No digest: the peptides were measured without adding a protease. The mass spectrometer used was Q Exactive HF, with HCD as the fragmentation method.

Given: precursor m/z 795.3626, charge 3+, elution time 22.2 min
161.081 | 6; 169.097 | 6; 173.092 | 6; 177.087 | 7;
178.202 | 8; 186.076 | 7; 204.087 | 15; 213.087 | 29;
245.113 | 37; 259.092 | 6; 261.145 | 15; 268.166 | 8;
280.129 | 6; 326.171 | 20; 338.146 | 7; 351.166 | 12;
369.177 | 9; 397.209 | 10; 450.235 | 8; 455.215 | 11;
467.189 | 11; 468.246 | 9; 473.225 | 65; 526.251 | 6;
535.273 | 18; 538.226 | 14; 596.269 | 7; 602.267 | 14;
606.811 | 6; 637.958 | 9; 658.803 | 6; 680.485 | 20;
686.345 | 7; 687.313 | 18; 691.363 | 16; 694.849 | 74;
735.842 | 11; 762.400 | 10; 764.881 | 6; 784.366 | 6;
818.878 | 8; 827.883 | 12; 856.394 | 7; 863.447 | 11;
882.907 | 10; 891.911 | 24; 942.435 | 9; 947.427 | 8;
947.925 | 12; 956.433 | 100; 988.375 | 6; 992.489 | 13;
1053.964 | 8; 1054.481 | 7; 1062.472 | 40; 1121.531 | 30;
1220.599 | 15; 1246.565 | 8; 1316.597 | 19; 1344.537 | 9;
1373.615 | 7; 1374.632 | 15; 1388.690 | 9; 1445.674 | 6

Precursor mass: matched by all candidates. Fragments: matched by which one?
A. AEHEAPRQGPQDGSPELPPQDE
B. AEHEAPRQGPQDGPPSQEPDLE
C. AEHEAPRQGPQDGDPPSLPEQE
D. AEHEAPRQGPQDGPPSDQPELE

B
Matched b and y ions stand at 7 for A, 16 for B, 7 for C and 12 for D.

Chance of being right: 99%
Explained peaks: 956.433 -> b18 2+; 473.225 -> y4; 1062.472 -> b20 2+; 213.087 -> int. PD; 891.911 -> b17 2+; 326.171 -> int. PDL; 1316.597 -> b12; 687.313 -> b13 2+; 261.145 -> y2; 602.267 -> y5; 538.226 -> b5; 947.925 -> b18-NH3 2+; 827.883 -> b16 2+; 735.842 -> b14 2+; 467.189 -> b4; 455.215 -> y4-H2O; 882.907 -> b17-H2O 2+; 818.878 -> b16-H2O 2+; 1053.964 -> b20-NH3 2+; 947.427 -> b18-H2O 2+; 1373.615 -> b13; 338.146 -> b3; 784.366 -> b15 2+; 169.097 -> int. AP; 658.803 -> b12 2+; 173.092 -> a2